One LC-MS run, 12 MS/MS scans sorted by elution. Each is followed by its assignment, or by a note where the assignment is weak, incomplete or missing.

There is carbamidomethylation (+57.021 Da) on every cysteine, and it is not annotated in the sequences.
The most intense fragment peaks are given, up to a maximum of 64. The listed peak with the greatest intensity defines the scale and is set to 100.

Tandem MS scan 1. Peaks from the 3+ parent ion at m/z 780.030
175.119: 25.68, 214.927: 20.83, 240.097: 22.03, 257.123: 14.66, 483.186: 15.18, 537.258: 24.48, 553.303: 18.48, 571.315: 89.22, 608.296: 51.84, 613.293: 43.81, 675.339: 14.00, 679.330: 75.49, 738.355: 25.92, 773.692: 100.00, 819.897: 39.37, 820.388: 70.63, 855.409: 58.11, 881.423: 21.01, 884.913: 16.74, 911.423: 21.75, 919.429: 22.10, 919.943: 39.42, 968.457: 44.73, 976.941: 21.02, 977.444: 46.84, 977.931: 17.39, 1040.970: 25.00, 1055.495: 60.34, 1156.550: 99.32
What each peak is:
773.69  p-18^3
855.41  y(14)^2
977.44  y(16)^2 isotope
819.90  y(13)^2
738.36  y(12)^2
175.12  y(1)
1040.97  y(17)^2
919.43  y(15)^2
240.10  b(2)-17
976.94  y(16)^2
483.19  b(4)-17
257.12  b(2)
675.34  y(5)
Match: QQQDQAYEESLRADQEKDR isolated at M+1 (0.90)
Elemental formula: C94H149N31O39
Monoisotopic mass: 2336.0629 Da
Cleavages seen: 8 of 18
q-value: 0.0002
Source protein: UBX domain-containing protein (100122905, A0A7M7LMJ2)
Residues: 286-304
Organism: Nasonia vitripennis

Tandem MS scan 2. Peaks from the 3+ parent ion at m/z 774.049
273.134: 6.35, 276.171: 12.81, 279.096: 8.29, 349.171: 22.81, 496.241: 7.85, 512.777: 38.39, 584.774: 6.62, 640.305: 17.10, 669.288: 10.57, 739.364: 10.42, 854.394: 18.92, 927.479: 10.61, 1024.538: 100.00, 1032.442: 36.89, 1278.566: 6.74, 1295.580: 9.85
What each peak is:
1024.54  y(9)
512.78  y(9)^2
854.39  b(8)
640.31  b(6)
927.48  y(8)
739.36  b(7)
1295.58  b(12)
1278.57  b(12)-17
Match: HSTSINVDQNAQPPQQVEAQK isolated at M+1 (0.90)
Elemental formula: C96H155N31O36
Monoisotopic mass: 2318.1251 Da
Cleavages seen: 5 of 20
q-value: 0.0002

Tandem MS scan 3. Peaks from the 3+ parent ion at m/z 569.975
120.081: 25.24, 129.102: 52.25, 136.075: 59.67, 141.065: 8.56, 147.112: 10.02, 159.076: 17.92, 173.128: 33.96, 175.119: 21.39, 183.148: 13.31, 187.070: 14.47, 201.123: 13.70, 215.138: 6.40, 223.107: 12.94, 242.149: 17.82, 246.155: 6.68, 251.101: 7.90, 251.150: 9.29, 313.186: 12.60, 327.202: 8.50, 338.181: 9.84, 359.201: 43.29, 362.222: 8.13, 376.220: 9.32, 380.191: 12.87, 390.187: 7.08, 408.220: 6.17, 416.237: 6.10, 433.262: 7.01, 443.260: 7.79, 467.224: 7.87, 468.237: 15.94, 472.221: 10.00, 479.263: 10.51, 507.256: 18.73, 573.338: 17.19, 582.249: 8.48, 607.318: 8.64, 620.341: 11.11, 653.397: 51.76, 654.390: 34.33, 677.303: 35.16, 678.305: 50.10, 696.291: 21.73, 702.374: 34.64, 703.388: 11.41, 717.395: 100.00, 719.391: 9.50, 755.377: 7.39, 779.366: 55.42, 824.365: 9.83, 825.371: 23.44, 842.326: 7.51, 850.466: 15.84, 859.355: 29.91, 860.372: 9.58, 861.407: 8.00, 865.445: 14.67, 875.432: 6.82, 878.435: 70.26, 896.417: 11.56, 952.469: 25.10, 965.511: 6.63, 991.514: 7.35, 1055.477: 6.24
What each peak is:
717.40  y(6)
878.44  b(8)
779.37  b(7)
129.10  y(1)-18
653.40  y(6)-64
359.20  y(6)^2
507.26  y(4)
380.19  b(3)
620.34  y(5)
479.26  b(4)
147.11  y(1)
472.22  int PINM[Oxidation]
251.15  b(2)
607.32  b(5)
327.20  y(6)-64^2
861.41  b(8)-17
443.26  y(4)-64
991.51  b(9)
390.19  b(7)^2
Match: IHEVQGDVIPINM[Oxidation]VK (0.99)
Elemental formula: C75H126N20O23S
Monoisotopic mass: 1706.9025 Da
Cleavages seen: 10 of 14
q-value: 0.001

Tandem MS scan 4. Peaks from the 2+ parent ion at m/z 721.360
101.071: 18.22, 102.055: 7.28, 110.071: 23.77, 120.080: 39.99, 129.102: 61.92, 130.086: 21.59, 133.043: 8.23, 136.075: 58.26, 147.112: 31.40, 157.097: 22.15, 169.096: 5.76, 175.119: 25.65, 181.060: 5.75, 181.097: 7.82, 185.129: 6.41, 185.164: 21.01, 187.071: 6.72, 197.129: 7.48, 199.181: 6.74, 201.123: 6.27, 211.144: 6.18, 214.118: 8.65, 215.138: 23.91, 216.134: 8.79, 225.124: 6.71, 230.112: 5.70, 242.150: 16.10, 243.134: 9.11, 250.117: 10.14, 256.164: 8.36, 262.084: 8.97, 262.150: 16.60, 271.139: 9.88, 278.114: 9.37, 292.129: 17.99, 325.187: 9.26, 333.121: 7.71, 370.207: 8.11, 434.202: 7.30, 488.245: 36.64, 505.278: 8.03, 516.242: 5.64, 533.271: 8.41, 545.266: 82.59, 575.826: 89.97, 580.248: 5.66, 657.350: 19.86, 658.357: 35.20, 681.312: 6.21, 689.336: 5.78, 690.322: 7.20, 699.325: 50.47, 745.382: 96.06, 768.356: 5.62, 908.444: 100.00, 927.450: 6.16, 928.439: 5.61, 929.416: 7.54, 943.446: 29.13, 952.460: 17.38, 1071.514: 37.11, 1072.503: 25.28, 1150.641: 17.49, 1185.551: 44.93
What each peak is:
908.44  y(8)
745.38  y(7)
545.27  y(5)
129.10  a(2)
136.08  imm Y
1185.55  y(10)
1071.51  y(9)
488.25  y(4)
175.12  y(1)
157.10  b(2)
262.15  y(2)
250.12  int NY-28
271.14  int GVN
278.11  int NY
214.12  int VN
533.27  b(5)
256.16  b(3)
370.21  b(4)
505.28  a(5)
434.20  int GVNY
102.06  imm E
201.12  int SI
516.24  b(5)-17
Match: VGVNYYSIGPESR isolated at M+1 (0.99)
Elemental formula: C64H97N17O21
Monoisotopic mass: 1439.7045 Da
Cleavages seen: 9 of 12
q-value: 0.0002

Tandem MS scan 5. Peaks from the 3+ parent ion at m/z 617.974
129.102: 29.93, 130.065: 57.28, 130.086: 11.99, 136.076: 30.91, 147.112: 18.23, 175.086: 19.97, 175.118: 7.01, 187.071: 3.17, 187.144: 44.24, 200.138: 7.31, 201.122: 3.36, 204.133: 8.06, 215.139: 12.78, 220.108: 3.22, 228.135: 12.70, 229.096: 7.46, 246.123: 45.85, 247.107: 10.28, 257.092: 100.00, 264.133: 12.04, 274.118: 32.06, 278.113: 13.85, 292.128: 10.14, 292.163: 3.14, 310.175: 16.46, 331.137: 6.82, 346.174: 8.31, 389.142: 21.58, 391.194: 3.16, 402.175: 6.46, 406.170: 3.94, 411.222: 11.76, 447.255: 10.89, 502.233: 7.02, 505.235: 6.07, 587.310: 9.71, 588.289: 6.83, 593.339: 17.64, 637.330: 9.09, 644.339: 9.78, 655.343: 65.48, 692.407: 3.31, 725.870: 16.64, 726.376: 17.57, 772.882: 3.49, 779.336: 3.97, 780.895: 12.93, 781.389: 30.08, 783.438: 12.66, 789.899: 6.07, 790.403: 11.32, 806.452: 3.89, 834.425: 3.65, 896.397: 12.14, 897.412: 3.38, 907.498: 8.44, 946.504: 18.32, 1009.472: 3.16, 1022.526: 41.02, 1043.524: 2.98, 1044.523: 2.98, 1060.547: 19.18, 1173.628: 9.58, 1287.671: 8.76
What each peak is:
655.34  y(5)
246.12  a(2)
274.12  b(2)
136.08  imm Y
781.39  y(12)-17^2
129.10  y(1)-18
1060.55  y(8)
946.50  y(7)
147.11  y(1)
726.38  y(11)^2 isotope
725.87  y(11)^2
310.18  y(2)
278.11  int YN
780.90  y(12)-18^2
228.14  int NL
783.44  y(6)
264.13  int QY-28
130.09  y(1)-17
411.22  y(3)
790.40  y(12)^2 isotope
292.13  int QY
644.34  y(10)^2
1173.63  y(9)
637.33  y(5)-18
1287.67  y(10)
346.17  int PFT
200.14  int NL-28
331.14  int W[Oxidation]Q
402.18  b(3)
789.90  y(12)^2
406.17  int QYN
391.19  int YNL
292.16  y(2)-18
1044.52  y(8)-17 isotope
1043.52  y(8)-17
Match: AW[Oxidation]QYNLNYKPFTYK (0.75)

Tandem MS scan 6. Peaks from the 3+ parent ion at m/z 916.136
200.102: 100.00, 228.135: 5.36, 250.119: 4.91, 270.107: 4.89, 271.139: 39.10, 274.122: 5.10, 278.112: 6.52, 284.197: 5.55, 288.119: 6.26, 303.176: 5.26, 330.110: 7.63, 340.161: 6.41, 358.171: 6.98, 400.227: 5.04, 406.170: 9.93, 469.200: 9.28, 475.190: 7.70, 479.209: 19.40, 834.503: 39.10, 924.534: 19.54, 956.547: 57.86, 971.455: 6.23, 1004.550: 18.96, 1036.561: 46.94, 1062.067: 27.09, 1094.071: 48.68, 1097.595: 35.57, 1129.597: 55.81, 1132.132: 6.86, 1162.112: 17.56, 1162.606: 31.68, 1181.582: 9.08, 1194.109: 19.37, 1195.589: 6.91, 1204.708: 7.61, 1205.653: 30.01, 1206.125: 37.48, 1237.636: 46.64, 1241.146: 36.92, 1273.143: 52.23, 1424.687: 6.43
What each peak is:
200.10  b(2)
956.55  y(17)^2
1129.60  y(20)^2
1273.14  y(23)^2
1094.07  y(19)^2
1036.56  y(18)^2
1237.64  y(22)^2
271.14  b(3)
834.50  y(15)^2
1241.15  y(23)-64^2
1097.60  y(20)-64^2
1162.61  y(21)-64^2 isotope
1062.07  y(19)-64^2
1194.11  y(21)^2
1162.11  y(21)-64^2
469.20  b(5)-18
1204.71  y(11)
358.17  b(4)
340.16  b(4)-18
288.12  int ASE
400.23  y(3)
270.11  int ASE-18
Match: AQASEADCPM[Oxidation]PPIRPAAPLLLEQPR isolated at M+2 (0.90)
Elemental formula: C118H194N34O37S2
Monoisotopic mass: 2743.3786 Da
Cleavages seen: 10 of 24
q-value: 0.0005
Source protein: Uncharacterized protein (A0A7M7LJE6)
Residues: 1555-1579
Organism: Nasonia vitripennis

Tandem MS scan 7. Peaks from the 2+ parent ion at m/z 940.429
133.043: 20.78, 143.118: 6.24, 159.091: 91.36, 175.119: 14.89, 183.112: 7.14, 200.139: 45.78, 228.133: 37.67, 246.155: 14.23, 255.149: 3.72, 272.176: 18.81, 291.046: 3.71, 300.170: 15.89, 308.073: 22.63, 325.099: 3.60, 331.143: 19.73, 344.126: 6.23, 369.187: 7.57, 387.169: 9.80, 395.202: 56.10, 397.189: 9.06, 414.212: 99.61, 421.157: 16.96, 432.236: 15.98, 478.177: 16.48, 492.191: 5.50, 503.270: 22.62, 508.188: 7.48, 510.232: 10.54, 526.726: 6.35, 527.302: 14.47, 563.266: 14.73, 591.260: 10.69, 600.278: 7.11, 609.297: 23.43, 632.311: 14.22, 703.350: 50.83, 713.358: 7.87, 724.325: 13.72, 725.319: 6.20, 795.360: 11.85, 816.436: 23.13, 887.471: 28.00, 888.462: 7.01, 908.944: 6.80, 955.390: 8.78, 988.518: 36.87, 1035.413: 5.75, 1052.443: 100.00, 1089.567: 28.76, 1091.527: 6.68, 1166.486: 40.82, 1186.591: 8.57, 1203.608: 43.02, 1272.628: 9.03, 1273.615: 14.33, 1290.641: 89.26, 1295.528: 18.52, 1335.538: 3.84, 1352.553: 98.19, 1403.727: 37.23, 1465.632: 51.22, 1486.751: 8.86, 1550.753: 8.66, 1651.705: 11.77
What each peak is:
1052.44  y(9)
414.21  b(3)
1352.55  y(12)
159.09  imm W
395.20  y(3)
1465.63  y(13)
200.14  a(2)
1166.49  y(10)
228.13  b(2)
609.30  y(5)
133.04  imm C(cam)
272.18  int LW-28
1295.53  y(11)
300.17  int LW
175.12  y(1)
724.33  y(6)
795.36  y(7)
1651.71  y(14)
510.23  y(4)
397.19  b(3)-17
955.39  y(8)
713.36  b(6)
526.73  y(9)^2
1035.41  y(9)-17
Match: NLWLGENPCADVDGYR isolated at M+1 (0.99)
Elemental formula: C81H119N23O27S
Monoisotopic mass: 1877.8366 Da
Cleavages seen: 13 of 15
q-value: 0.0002
Source protein: Protein tilB homolog (100118264, A0A7M7LJ51)
Residues: 92-107
Organism: Nasonia vitripennis

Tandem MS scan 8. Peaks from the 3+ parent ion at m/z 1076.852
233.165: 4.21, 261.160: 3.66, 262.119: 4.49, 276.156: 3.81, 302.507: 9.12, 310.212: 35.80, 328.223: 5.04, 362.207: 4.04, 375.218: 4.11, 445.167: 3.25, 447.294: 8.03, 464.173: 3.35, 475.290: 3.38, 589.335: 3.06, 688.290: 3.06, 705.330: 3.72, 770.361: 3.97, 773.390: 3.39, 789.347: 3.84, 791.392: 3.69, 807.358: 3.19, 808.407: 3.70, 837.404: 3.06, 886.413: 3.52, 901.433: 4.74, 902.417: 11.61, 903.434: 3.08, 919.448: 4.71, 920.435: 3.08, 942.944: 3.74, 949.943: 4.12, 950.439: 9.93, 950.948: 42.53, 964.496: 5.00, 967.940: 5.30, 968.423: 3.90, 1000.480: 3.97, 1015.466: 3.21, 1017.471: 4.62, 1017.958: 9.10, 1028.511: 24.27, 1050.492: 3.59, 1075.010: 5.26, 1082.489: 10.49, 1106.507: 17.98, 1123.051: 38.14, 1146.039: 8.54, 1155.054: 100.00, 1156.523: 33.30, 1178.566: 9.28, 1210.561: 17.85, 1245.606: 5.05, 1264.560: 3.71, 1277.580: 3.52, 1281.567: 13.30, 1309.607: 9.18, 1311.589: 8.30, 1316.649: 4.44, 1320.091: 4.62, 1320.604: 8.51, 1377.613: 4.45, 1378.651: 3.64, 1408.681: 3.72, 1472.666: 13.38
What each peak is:
1155.05  y(20)^2
1123.05  y(20)-64^2
310.21  b(3)-18
1028.51  y(8)
1106.51  y(19)^2
1210.56  y(21)-17^2
1472.67  y(12)
902.42  b(8)-17
1309.61  y(11)
1146.04  y(20)-18^2
1311.59  y(23)-17^2
447.29  a(4)
328.22  b(3)
901.43  b(8)-18
919.45  b(8)
1320.09  y(23)^2
262.12  int FN
1377.61  b(24)^2
233.17  int LF-28
375.22  y(3)
362.21  int TLF
276.16  y(2)
942.94  y(16)^2
1408.68  y(12)-64
791.39  b(7)
261.16  int LF
773.39  b(7)-18
475.29  b(4)
464.17  int FNSD
445.17  int NSDQ
589.34  b(5)
Match: LTLFNSDQPPTENANLYGSHPFYM[Oxidation]VVEK isolated at M+1 (0.90)
Elemental formula: C146H215N35O46S
Monoisotopic mass: 3226.5281 Da
Cleavages seen: 13 of 27
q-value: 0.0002
Source protein: P-type domain-containing protein (A0A7M7TAM9)
Residues: 365-392
Organism: Nasonia vitripennis

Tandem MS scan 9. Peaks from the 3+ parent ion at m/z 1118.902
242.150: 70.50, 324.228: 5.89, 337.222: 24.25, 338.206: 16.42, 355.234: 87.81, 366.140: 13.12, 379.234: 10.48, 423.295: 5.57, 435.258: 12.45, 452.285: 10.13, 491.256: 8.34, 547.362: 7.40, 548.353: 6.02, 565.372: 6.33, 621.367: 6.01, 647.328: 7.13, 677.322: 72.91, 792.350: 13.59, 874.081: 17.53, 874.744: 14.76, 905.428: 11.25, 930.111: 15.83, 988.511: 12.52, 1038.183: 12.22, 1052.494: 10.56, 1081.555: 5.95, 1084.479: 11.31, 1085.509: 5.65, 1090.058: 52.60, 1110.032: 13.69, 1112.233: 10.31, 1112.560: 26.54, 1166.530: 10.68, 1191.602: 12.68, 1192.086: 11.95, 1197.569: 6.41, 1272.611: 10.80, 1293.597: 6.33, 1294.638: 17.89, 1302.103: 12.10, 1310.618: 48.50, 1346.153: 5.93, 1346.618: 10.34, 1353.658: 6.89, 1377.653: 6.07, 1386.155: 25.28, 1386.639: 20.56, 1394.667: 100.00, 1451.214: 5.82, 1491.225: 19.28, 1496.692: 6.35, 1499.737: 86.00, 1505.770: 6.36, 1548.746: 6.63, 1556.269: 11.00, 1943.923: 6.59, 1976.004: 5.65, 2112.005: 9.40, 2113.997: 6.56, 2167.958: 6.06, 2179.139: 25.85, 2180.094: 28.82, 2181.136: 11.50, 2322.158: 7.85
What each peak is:
1394.67  y(25)^2
355.23  b(3)
1499.74  y(27)^2
677.32  y(6)
242.15  b(2)
1310.62  y(23)^2
1112.56  p-17^3
1386.16  y(25)-17^2
337.22  b(3)-18
1491.23  y(27)-17^2
1294.64  y(11)
338.21  b(3)-17
792.35  y(7)
435.26  b(4)-17
1302.10  y(23)-17^2
1084.48  y(19)^2
905.43  y(8)
1556.27  y(28)^2
1166.53  y(10)
1052.49  y(9)
379.23  int PLPA
1112.23  p-18^3
452.29  b(4)
491.26  y(4)
547.36  b(5)-18
1197.57  y(21)^2
1496.69  y(13)
565.37  b(5)
2167.96  y(19)
548.35  b(5)-17
1346.15  y(24)^2
324.23  int LLP
1451.21  y(26)^2
Match: QLLPLPAPELLNNTNNNSDKNFLDGETNTR isolated at M+2 (0.99)
Elemental formula: C143H230N42O51
Monoisotopic mass: 3351.6695 Da
Cleavages seen: 16 of 29
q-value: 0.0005

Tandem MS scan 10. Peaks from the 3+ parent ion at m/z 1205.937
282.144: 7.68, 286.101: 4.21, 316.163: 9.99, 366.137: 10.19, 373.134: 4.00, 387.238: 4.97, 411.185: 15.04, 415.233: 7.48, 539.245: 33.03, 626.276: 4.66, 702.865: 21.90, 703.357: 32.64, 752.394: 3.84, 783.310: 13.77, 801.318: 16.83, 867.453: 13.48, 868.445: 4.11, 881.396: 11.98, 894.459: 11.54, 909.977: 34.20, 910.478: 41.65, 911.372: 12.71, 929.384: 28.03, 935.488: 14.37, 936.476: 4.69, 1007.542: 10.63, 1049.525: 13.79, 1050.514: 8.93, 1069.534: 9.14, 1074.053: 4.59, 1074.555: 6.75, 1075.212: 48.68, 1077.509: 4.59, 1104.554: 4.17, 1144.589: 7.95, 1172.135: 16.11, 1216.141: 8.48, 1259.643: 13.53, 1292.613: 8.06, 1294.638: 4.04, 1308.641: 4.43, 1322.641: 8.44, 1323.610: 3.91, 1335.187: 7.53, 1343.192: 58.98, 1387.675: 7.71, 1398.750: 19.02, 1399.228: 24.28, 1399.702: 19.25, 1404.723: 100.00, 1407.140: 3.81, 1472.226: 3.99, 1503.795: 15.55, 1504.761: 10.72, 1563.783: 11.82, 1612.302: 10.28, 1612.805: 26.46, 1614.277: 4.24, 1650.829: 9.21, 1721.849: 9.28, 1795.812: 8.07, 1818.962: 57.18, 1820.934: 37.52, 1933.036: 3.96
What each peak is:
1404.72  y(11)
1343.19  y(24)^2
1818.96  y(15)
910.48  y(15)^2 isotope
909.98  y(15)^2
539.25  int PPSEQ
929.38  b(9)
1612.81  y(29)^2 isotope
702.87  y(11)^2
801.32  b(8)
1172.14  y(20)^2
1503.80  y(12)
411.19  int PPSE
783.31  b(8)-18
911.37  b(9)-18
1563.78  y(28)^2
894.46  y(7)
1007.54  y(8)
1612.30  y(29)^2
316.16  int PAF
1650.83  y(13)
1795.81  b(18)
1144.59  y(9)
1387.68  y(11)-17
282.14  int SPP
415.23  int PAFV
1074.56  y(18)^2 isotope
1074.05  y(18)^2
286.10  b(3)-18
373.13  b(4)-18
752.39  y(12)^2
Match: SESSPPSEQPASSPVTNLPAFVPYHLYSQLLDR isolated at M+2 (0.90)
Elemental formula: C162H245N41O53
Monoisotopic mass: 3612.7736 Da
Cleavages seen: 13 of 32
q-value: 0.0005
Source protein: SH3 domain-containing protein (A0A7M7LKL8)
Residues: 464-496
Organism: Nasonia vitripennis

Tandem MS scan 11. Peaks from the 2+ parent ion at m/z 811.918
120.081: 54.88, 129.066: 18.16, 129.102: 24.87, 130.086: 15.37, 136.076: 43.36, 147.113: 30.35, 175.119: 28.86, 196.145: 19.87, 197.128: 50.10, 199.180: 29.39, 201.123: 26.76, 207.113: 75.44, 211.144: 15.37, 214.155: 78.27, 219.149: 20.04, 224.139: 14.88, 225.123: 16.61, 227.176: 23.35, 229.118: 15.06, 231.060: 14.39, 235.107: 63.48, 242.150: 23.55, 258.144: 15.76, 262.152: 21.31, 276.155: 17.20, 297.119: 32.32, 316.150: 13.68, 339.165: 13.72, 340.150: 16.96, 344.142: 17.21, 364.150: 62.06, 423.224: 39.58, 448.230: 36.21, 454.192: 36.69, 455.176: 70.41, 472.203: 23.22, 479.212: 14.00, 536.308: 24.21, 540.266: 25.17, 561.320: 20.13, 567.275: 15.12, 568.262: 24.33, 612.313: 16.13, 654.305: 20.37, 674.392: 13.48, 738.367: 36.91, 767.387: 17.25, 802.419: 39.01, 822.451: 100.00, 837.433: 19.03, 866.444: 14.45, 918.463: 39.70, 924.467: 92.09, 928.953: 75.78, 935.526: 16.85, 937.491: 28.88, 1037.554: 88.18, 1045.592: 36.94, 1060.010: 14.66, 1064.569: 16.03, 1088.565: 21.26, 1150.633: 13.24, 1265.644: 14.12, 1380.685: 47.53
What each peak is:
924.47  y(8)
1037.55  y(9)
214.16  a(2)
455.18  b(4)-17
120.08  imm F
1380.69  y(12)
423.22  y(3)
802.42  p-18^2
738.37  y(6)
454.19  b(4)-18
147.11  y(1)
199.18  int IL-28
201.12  int LS
129.10  y(1)-18
568.26  b(5)-17
536.31  y(4)
242.15  b(2)
227.18  int IL
472.20  b(4)
837.43  y(7)
767.39  b(7)-18
344.14  int IDD
276.16  y(2)
340.15  b(3)-17
225.12  b(2)-17
258.14  y(2)-18
130.09  y(1)-17
567.28  b(5)-18
229.12  int ID
224.14  b(2)-18
231.06  int DD
339.17  b(3)-18
316.15  int SDI
1150.63  y(10)
Match: QIDDILSVSDIFEK isolated at M+1 (0.99)
Elemental formula: C72H116N16O26
Monoisotopic mass: 1620.8247 Da
Cleavages seen: 10 of 13
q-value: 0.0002
Source protein: SET and MYND domain-containing protein 4 (A0A7M7H9F3)
Residues: 21-34
Organism: Nasonia vitripennis

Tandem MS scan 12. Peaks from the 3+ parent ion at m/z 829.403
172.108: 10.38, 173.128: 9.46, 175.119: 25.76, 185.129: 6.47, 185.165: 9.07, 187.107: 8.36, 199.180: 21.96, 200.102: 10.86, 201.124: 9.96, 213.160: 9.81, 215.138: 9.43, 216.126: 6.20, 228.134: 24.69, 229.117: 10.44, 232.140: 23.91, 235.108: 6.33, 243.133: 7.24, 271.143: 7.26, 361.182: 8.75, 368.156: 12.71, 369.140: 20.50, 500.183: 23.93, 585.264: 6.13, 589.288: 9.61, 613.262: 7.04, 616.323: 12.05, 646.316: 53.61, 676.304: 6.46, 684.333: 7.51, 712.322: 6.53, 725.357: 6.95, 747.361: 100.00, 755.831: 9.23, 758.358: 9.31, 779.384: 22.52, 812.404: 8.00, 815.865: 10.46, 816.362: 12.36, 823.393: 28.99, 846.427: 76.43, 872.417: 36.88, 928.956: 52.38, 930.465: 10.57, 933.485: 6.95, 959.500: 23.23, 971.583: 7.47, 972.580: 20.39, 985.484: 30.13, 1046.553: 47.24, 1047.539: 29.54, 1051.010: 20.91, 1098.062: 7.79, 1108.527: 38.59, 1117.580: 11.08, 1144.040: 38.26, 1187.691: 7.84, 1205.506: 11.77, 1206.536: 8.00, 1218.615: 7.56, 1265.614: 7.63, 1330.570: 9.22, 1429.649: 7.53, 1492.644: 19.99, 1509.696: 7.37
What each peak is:
747.36  y(7)
846.43  y(8)
646.32  y(6)
928.96  y(17)^2
1046.55  y(10)
1108.53  y(20)^2
1144.04  y(21)^2
872.42  y(16)^2
985.48  y(18)^2
823.39  p-18^3
175.12  y(1)
500.18  b(5)-17
232.14  y(2)
959.50  y(9)
1051.01  y(19)^2
369.14  b(4)-17
368.16  b(4)-18
816.36  y(15)^2 isotope
1205.51  b(11)-17
1117.58  y(11)
200.10  b(2)
815.87  y(15)^2
229.12  int VE
172.11  a(2)
201.12  int SI
213.16  int IV
589.29  y(5)
173.13  int SI-28
185.17  int IV-28
361.18  y(3)
271.14  b(3)
613.26  b(6)-17
725.36  b(7)-18
Match: QAADMILLDDNFASIVTGVEEGR with a sodium ion in place of a proton (+21.982 Da) (unlocalised) (0.90)

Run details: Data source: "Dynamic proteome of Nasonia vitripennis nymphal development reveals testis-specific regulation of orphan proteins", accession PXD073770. In terms of species, the sample is from Nasonia vitripennis. Digestion: trypsin. Which instrument? Q Exactive HF.